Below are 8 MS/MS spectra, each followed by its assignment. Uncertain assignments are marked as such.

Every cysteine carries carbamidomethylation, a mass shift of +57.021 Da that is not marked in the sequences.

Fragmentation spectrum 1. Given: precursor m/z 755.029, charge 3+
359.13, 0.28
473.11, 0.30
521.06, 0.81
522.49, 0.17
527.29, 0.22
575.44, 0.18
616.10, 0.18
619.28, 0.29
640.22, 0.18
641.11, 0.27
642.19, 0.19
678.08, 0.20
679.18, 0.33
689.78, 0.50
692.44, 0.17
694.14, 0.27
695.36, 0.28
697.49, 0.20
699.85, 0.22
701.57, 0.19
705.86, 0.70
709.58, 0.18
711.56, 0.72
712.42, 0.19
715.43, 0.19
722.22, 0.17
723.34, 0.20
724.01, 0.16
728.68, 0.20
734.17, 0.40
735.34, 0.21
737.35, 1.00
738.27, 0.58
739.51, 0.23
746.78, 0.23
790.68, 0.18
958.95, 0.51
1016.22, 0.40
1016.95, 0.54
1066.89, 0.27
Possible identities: unknown

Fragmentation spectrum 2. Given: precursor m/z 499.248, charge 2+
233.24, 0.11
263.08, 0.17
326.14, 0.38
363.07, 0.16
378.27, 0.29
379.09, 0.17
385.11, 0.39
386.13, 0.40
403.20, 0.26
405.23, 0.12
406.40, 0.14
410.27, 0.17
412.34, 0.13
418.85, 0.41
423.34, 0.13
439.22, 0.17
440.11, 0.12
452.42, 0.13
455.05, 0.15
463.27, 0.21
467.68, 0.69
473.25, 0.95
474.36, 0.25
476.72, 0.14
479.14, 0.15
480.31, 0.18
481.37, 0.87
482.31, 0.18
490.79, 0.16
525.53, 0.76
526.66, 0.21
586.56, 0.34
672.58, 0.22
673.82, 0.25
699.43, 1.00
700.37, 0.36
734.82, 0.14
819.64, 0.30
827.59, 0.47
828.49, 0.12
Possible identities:
* GIKILM[Oxidation]M[Oxidation]C - very strong
Chemical formula: C41H76N10O12S3
Monoisotopic mass: 996.4806 Da
Peaks accounted for: 699.43 (y5); 473.25 (y3); 525.53 (b5); 827.59 (y6); 326.14 (y2); 700.37 (y5+i); 819.64 (b7); 474.36 (y3+i); 672.58 (b6); 526.66 (b5+i); 412.34 (b4); 828.49 (y6+i)

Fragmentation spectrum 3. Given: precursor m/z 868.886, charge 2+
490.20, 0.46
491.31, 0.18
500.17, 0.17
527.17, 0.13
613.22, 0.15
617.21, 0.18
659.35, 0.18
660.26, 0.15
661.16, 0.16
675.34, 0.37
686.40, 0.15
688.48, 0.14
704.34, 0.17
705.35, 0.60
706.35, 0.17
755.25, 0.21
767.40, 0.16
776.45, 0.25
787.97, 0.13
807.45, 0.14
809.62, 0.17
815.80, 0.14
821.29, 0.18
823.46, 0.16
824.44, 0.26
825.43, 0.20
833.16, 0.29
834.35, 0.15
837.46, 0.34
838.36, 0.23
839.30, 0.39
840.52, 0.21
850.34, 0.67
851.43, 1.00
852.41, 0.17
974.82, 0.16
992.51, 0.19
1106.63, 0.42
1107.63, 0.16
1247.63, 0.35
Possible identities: not identified

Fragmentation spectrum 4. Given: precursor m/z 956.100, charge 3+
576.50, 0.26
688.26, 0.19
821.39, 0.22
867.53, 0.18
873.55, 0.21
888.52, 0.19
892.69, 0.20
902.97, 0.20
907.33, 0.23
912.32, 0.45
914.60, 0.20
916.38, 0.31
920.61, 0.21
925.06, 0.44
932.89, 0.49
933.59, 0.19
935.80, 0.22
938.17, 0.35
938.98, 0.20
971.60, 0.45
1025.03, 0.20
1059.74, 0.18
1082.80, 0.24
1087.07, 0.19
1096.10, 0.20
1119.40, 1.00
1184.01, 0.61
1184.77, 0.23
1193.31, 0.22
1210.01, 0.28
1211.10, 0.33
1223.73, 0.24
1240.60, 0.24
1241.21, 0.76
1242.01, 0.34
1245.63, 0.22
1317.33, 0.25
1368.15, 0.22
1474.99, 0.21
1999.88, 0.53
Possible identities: no reliable match

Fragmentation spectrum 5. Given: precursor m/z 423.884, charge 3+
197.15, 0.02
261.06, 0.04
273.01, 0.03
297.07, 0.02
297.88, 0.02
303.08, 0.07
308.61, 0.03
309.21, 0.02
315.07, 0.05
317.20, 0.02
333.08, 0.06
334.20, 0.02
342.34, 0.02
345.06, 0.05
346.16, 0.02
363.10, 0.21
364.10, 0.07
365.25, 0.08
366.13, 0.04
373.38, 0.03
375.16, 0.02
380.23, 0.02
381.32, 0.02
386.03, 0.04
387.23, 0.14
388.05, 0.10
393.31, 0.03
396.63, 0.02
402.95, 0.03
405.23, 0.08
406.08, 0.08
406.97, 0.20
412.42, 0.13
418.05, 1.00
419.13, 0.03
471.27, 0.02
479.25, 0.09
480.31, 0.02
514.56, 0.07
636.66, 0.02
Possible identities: not identified

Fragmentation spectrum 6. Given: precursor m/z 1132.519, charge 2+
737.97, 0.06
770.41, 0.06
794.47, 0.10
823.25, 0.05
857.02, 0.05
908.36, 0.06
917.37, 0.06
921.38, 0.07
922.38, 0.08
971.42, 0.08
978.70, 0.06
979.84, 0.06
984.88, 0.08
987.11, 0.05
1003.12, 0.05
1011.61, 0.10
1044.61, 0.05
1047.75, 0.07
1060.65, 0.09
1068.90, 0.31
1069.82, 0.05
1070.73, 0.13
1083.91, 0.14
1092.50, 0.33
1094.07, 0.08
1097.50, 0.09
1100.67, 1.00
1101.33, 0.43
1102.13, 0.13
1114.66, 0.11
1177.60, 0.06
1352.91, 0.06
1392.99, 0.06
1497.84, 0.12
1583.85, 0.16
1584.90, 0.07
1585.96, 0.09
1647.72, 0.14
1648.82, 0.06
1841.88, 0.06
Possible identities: none found

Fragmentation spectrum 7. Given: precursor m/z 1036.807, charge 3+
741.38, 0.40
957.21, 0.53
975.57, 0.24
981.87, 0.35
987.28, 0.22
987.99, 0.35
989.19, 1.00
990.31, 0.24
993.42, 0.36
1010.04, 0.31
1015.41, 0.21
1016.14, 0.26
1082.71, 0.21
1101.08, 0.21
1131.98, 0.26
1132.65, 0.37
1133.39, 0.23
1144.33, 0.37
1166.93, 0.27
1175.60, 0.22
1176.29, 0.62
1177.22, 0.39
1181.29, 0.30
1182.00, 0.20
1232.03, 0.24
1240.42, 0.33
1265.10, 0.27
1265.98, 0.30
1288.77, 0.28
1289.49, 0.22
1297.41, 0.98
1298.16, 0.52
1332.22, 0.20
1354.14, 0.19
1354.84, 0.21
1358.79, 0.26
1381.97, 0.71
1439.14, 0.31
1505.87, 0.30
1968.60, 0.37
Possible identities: no reliable match

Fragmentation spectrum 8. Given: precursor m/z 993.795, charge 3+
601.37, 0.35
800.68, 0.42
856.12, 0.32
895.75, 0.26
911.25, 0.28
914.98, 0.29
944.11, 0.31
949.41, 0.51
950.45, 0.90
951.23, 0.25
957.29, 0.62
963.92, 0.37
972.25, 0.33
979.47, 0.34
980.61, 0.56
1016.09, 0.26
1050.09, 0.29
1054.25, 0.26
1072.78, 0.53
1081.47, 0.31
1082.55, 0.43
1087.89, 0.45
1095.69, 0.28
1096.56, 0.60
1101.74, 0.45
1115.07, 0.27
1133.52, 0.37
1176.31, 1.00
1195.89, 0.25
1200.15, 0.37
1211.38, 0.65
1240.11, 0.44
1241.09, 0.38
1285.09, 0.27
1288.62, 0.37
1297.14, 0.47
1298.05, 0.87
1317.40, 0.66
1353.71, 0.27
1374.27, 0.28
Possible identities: unassigned

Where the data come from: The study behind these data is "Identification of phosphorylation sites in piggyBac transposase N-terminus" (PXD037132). In terms of species, the sample is from Homo sapiens. The study examines the nonconserved N-terminus of the piggyBac transposase and its predicted casein kinase phosphorylation sites in relation to transposition. Purified full-length transposase was analysed by LC-MS/MS to identify phosphorylation sites. Recorded for this sample: material: purified piggyBac transposase (excised gel band); extract: in-gel AspN digest. Data were collected on LTQ Orbitrap Velos. Fragment masses are of low resolution, good to about 0.5 m/z.